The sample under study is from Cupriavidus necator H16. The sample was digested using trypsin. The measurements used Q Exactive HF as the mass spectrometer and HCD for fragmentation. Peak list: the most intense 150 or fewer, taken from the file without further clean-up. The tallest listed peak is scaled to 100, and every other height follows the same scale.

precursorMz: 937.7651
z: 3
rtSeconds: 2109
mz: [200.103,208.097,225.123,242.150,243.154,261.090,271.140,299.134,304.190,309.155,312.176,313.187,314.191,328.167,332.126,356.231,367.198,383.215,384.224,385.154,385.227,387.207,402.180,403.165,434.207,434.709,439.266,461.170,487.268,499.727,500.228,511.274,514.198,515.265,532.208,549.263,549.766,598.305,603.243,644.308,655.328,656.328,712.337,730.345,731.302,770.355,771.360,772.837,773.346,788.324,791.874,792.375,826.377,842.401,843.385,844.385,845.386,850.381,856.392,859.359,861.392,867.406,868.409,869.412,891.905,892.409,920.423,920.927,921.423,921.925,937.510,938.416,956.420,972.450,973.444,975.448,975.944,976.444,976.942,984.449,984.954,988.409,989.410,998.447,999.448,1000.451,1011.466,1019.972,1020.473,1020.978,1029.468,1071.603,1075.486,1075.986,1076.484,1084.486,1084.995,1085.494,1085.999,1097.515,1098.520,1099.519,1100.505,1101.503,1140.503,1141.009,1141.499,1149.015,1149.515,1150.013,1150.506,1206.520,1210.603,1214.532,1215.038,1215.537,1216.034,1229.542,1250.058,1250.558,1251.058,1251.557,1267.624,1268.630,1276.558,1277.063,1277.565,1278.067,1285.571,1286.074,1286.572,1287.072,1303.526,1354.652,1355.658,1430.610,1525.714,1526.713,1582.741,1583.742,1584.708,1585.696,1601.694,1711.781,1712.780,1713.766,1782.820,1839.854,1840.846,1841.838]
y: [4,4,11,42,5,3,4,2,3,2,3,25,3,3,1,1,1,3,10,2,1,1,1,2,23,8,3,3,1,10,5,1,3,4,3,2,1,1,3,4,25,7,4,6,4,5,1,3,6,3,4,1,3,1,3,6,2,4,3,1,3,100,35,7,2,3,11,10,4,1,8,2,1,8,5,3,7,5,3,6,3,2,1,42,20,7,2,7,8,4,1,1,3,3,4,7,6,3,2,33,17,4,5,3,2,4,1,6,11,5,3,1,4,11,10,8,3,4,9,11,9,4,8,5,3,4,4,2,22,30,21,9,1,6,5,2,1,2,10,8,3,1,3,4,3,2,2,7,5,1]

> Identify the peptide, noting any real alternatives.
LQAAMEEAQGAEGGNSGIVMPDGSQARH
Estimated confidence: 0.99

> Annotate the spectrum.
200.103 internal QA; 225.123 b2-NH3; 242.150 b2; 243.154 b2+i; 261.090 internal ME; 271.140 internal QAA; 312.176 y2; 313.187 b3; 314.191 b3+i; 328.167 y6²⁺; 332.126 internal AME; 356.231 a4; 367.198 b4-NH3; 383.215 y3; 384.224 b4; 385.227 b4+i; 402.180 internal QAAM; 403.165 internal AAME; 434.207 y8²⁺; 434.709 y8²⁺+i; 461.170 internal AMEE; 487.268 a5; 499.727 y9²⁺; 500.228 y9²⁺+i; 511.274 y4; 515.265 b5; 549.263 y10²⁺; 549.766 y10²⁺+i; 598.305 y5; 644.308 b6; 655.328 y6; 656.328 y6+i; 770.355 y7; 771.360 y7+i; 773.346 b7; 791.874 y16²⁺; 792.375 y16²⁺+i; 826.377 b8-H2O; 844.385 b8; 845.386 b8+i; 850.381 y8-NH3; 856.392 y17²⁺; 867.406 y8; 868.409 y8+i; 869.412 y8+2i; 891.905 y18²⁺; 892.409 y18²⁺+i; 920.423 y19²⁺; 920.927 y19²⁺+i; 921.423 y19²⁺+2i; 921.925 y19²⁺+3i; 972.450 b9; 975.448 y20-H2O²⁺; 975.944 y20-NH3²⁺; 976.444 y20-NH3²⁺+i; 976.942 y20-NH3²⁺+2i; 984.449 y20²⁺; 984.954 y20²⁺+i; 998.447 y9; 999.448 y9+i; 1000.451 y9+2i; 1011.466 b10-H2O; 1019.972 y21²⁺; 1020.473 y21²⁺+i; 1020.978 y21²⁺+2i; 1029.468 b10; 1075.486 y22-H2O²⁺; 1075.986 y22-H2O²⁺+i; 1076.484 y22-H2O²⁺+2i; 1084.486 y22²⁺; 1084.995 y22²⁺+i; 1085.494 y22²⁺+2i; 1085.999 y22²⁺+3i; 1097.515 y10; 1098.520 y10+i; 1099.519 y10+2i; 1100.505 b11; 1101.503 b11+i; 1140.503 y23-NH3²⁺; 1141.009 y23-NH3²⁺+i; 1149.015 y23²⁺; 1149.515 y23²⁺+i; 1150.013 y23²⁺+2i; 1150.506 y23²⁺+3i; 1210.603 y11; 1214.532 y24²⁺; 1215.038 y24²⁺+i; 1215.537 y24²⁺+2i; 1216.034 y24²⁺+3i; 1229.542 b12; 1250.058 y25²⁺; 1250.558 y25²⁺+i; 1251.058 y25²⁺+2i; 1251.557 y25²⁺+3i; 1267.624 y12; 1268.630 y12+i; 1276.558 y26-H2O²⁺; 1277.063 y26-H2O²⁺+i; 1277.565 y26-H2O²⁺+2i; 1278.067 y26-H2O²⁺+3i; 1285.571 y26²⁺; 1286.074 y26²⁺+i; 1286.572 y26²⁺+2i; 1287.072 y26²⁺+3i; 1354.652 y13; 1355.658 y13+i; 1525.714 y15; 1526.713 y15+i; 1582.741 y16; 1583.742 y16+i; 1601.694 b17; 1711.781 y17; 1712.780 y17+i; 1782.820 y18; 1839.854 y19; 1840.846 y19+i; 1841.838 y19+2i

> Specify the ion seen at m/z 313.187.
At m/z 313.187: b3, corresponding to the first 3 residues (LQA), charge 1+.

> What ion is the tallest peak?
m/z 867.406 = y8; the last 8 residues (PDGSQARH), charge 1+.

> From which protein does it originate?
Protein-export protein SecB (secB, Q0KET5), residues 145 to 172.

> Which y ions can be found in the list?
y2, y3, y4, y5, y6, y7, y8, y9, y10, y11, y12, y13, y15, y16, y17, y18, y19, y20, y21, y22, y23, y24, y25 and y26.